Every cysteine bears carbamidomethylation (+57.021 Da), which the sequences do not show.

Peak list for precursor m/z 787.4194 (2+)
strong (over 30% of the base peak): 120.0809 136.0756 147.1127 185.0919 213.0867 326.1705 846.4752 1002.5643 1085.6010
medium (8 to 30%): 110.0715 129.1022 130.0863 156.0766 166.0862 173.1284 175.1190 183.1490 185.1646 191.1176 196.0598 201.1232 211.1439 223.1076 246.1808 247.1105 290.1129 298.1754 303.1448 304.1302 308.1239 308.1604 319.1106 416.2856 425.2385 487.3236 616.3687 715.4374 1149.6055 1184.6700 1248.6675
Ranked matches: {"DPIVM[Oxidation]GVMVEAGIVK": "99%"}
Elemental formula: C69H120N16O21S2
Precursor error: -0.8 ppm
Explained intensity: 67%
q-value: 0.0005
Measured neutral mass: 1572.824 Da
Order not fixed by the main ion series: D1-P2, G6-V7, G12-I13
Interpreted peaks: b3 (326.1705), b2 (213.0867), y10 (1002.5643), y11-CH4SO (1085.6010), a2 (185.0919), y1 (147.1127), y8 (846.4752), y1-H2O (129.1022), y12-CH4SO (1184.6700), b4 (425.2385), y5 (487.3236), b3-H2O (308.1604), internal-PI-CO (183.1490), y4 (416.2856), y2 (246.1808), y6 (616.3687), internal-PI (211.1439), y11 (1149.6055), internal-VM[Oxidation]G (304.1302), y1-NH3 (130.0863), y7 (715.4374), a3 (298.1754), y12 (1248.6675), internal-VM[Oxidation] (247.1105)

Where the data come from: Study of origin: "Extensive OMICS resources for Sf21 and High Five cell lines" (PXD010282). The study's record names Spodoptera frugiperda and Trichoplusia ni. Recorded for this sample: strain: Sf21; material: cells; extract: tryptic peptides, high pH reversed-phase prefractionated; method: MaxQuant Andromeda peak list, HCD FTMS. Cleavage enzyme: trypsin. Processing: isotope clusters collapsed and converted to charge 1; other peaks left as measured.